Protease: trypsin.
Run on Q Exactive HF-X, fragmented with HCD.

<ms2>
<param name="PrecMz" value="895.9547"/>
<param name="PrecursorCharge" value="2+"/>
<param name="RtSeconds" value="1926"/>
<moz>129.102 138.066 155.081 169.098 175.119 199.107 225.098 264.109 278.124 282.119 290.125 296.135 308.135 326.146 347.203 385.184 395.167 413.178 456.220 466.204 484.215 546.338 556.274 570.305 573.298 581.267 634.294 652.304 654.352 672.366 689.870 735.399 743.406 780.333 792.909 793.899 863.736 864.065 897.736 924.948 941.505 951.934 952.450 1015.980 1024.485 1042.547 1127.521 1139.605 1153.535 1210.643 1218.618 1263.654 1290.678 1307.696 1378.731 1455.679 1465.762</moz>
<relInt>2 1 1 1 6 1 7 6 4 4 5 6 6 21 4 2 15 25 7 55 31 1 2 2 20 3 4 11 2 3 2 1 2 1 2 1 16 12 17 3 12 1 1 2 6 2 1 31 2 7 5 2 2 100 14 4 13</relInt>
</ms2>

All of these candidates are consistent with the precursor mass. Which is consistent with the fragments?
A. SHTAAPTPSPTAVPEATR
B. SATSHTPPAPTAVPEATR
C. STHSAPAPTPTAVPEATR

C
Count of matched b and y ions: 10 for A, 10 for B and 21 for C.

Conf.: 99%
Assigned peaks:
169.098  AP internal
175.119  y1
199.107  PT internal
225.098  HS internal
278.124  HSA-H2O internal
296.135  HSA internal
308.135  b3-H2O
326.146  b3
347.203  y3
385.184  a4
395.167  b4-H2O
413.178  b4
456.220  a5
466.204  b5-H2O
484.215  b5
556.274  y5-NH3
570.305  y11(2+)
573.298  y5
581.267  b6
634.294  b7-H2O
652.304  b7
654.352  y13(2+)
672.366  y6
689.870  y14(2+)
743.406  y7
792.909  y16-H2O(2+)
941.505  y9
1042.547  y10
1139.605  y11
1210.643  y12
1218.618  b13
1290.678  y13-NH3
1307.696  y13
1378.731  y14
1465.762  y15